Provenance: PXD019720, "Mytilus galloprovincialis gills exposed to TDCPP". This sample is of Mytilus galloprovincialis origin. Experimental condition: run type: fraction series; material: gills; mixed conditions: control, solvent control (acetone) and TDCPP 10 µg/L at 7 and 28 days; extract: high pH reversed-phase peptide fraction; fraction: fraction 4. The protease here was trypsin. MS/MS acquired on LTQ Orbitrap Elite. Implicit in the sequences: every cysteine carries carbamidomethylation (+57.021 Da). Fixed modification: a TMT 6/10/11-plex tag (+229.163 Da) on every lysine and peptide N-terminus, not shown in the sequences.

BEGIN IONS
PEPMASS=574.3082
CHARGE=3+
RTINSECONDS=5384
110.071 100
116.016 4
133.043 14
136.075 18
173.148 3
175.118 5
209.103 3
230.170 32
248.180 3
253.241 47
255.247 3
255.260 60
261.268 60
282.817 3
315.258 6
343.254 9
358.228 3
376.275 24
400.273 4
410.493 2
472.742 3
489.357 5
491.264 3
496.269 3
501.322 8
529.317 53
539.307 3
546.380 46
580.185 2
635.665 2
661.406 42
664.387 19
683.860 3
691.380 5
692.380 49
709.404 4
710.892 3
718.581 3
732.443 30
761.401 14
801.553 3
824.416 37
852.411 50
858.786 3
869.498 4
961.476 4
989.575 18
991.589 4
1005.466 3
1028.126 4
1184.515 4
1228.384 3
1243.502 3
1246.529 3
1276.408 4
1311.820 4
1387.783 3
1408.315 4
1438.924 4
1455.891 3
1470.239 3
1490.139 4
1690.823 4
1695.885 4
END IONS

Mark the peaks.
Imm-H (110.071), Imm-C(cam) (133.043), Imm-Y (136.075), int HA (209.103), whole tag (230.170), a1 (315.258), b1 (343.254), y1 (376.275), b2 (400.273), y2 (489.357), a3 (501.322), b3 (529.317), y3 (546.380), y4 (661.406), a4 (664.387), b4 (692.380), y5 (732.443), a5 (824.416), b5 (852.411), y6 (869.498)

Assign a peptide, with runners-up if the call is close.
1. LGEYCHAN[Deamidated]GIK 99%

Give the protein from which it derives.
E1 ubiquitin-activating enzyme (MGAL_10B049942, A0A8B6GA17), residues 189 to 199.

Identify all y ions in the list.
y1, y2, y3, y4, y5 and y6.

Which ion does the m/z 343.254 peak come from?
m/z 343.254 is assigned as b1, that is, the first residue (L), charge 1+.